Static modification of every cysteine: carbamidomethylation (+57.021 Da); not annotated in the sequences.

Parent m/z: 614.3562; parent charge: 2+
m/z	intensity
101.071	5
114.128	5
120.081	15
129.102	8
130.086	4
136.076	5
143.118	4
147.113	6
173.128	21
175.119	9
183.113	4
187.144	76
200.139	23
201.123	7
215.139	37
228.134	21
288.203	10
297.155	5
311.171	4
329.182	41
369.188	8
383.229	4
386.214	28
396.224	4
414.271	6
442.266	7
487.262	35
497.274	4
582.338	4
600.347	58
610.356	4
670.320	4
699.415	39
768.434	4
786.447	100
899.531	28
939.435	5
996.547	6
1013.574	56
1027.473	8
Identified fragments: 175.12 [y1 +R]; 386.21 [y3 +PN]; 487.26 [y4 +T]; 600.35 [y5 +L]; 699.42 [y6 +V]; 786.45 [y7 +S]; 899.53 [y8 +L]; 1013.57 [y9 +N]; 215.14 [b2 +TL]; 329.18 [b3 +N]; 442.27 [b4 +L]; 369.19 [y3-NH3]; 582.34 [y5-H2O]; 768.43 [y7-H2O]; 996.55 [y9-NH3]; 311.17 [b3-H2O]; 610.36 [b6-H2O]; 187.14 [a2]; 414.27 [a4]; 173.13 [LS-CO internal]; 183.11 [LS-H2O internal]; 200.14 [LN-CO internal]; 201.12 [LS internal]; 228.13 [LN internal]
Candidates:
#1 TLNLSVLTPNR (confidence 99%)
Intensity explained: 87%
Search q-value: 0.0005
Precursor neutral mass: 1226.698 Da
Order not shown by the fragments: T1-L2, P9-N10

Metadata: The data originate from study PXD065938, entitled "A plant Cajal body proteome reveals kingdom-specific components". The sample analysed here came from Nicotiana benthamiana. Recorded for this sample: material: leaf; extract: streptavidin-enriched biotinylated proteins; treatment: biotin labelling; method: Q Exactive HF, top7; pooled peak list. The proteins underwent trypsin digestion. Fragment peaks have been charge-reduced to 1+ wherever their charge could be determined.